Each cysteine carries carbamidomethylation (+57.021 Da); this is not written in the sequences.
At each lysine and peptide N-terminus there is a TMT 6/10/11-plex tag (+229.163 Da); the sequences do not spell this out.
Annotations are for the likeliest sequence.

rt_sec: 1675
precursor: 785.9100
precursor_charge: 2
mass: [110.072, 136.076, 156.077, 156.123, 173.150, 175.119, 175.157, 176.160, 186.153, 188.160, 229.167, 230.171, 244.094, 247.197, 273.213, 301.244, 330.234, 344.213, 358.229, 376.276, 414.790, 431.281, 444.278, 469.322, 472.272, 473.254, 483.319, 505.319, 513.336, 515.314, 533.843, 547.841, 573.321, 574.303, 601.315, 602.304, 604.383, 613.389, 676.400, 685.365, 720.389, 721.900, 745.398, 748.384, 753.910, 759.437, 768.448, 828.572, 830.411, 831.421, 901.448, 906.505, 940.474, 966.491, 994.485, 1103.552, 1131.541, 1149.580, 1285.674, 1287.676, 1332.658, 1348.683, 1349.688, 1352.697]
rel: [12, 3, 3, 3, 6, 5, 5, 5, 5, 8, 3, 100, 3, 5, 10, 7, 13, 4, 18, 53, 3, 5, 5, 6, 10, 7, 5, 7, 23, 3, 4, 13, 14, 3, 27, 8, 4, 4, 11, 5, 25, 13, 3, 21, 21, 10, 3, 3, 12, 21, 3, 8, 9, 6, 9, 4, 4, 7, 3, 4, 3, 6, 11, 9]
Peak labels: 110.072 is immonium H, 136.076 is immonium Y, 230.171 is cleaved tag, 330.234 is a1, 358.229 is b1, 376.276 is y1, 444.278 is a2, 472.272 is b2, 513.336 is y2, 573.321 is a3, 601.315 is b3, 676.400 is y3, 720.389 is a4, 748.384 is b4, 753.910 is prec-64^2, 759.437 is y4-64, 831.421 is b5-64, 906.505 is y5-64, 994.485 is b6-64, 1131.541 is b7-64
Proposed peptide: QNEFM[Oxidation]YHK (high)
PTMs: oxidation on M5
Formula: C65[13C]8H109N15[15N]2O19S
Precursor error: +2.5 ppm
Matched intensity: 63%
Backbone bonds with an ion: 7 of 7
Observed mass: 1569.805 Da
Residues whose order the peaks leave open: none

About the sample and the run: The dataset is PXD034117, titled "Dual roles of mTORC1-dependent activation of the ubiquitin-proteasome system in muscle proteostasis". Material from Mus musculus was analysed. Proteins were proteolysed with trypsin. Spectra were acquired on Q Exactive HF.